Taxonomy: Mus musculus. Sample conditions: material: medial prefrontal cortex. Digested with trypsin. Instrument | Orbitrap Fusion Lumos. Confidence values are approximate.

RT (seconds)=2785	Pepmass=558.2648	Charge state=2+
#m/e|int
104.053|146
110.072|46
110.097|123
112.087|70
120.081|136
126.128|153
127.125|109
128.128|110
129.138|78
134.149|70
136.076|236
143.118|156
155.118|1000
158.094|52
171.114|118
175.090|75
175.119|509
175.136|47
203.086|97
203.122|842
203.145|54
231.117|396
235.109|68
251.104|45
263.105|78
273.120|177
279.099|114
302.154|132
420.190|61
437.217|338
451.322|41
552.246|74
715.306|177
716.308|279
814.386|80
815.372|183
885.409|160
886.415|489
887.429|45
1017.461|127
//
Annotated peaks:
203.12: a2
175.12: y1
231.12: b2
437.22: y3
136.08: immonium Y
273.12: y2-NH3
715.31: y5
885.41: y7
143.12: AV-CO internal
104.05: immonium M
120.08: immonium F
302.15: b3
171.11: AV internal
279.10: YD internal
203.09: MA internal
814.39: y6
263.11: DF internal
175.09: MA-CO internal
552.25: y4
112.09: immonium R-NH3
235.11: DF-CO internal
420.19: y3-NH3
158.09: y1-NH3
251.10: YD-CO internal
Top candidate: VMAVYDFDR
ID confidence: 99%
Runners-up: n/a
PTMs: none; Chemical formula: C50H74N12O15S; Precursor error: +3.0 ppm; Matched intensity: 59%; Bonds covered: 6 of 8; Precursor neutral mass: 1114.515 Da; Order taken from the database: V1-M2, F7-D8